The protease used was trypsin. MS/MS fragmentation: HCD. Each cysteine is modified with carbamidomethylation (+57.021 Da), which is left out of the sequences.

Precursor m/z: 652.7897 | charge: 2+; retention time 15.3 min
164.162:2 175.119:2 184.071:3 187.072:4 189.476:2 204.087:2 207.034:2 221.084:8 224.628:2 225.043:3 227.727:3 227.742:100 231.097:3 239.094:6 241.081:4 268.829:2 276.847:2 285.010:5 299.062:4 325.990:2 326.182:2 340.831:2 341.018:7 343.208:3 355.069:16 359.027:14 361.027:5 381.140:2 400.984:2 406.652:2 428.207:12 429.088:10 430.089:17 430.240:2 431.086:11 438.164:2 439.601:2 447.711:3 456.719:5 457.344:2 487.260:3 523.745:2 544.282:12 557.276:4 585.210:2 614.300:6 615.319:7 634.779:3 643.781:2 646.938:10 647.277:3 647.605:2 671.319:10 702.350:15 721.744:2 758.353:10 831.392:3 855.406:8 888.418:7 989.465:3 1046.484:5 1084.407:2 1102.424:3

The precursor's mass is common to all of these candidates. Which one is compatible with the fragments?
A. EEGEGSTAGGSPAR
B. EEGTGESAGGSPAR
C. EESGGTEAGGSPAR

EEGTGESAGGSPAR (B). For the b and y ions, the match counts are 9 for A, 12 for B and 8 for C.

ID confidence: 99%
Fragment assignments:
y1 175.119
a2 231.097
b2-H2O 241.081
y3-NH3 326.182
y3 343.208
y4 430.240
y5 487.260
y12^2+ 523.745
y6 544.282
b6-H2O 585.210
y7 615.319
prec-H2O^2+ 643.781
y8 702.350
y9 831.392
y10 888.418
y11 989.465
y12 1046.484
Further peaks fit a co-eluting peptide: GGGGGGNNGGSGGASGPSGGGGGGGPR, 3+, precursor 652.61. Ions: y7 557.276, y8 614.300, y9 671.319, y10 758.353, y11 855.406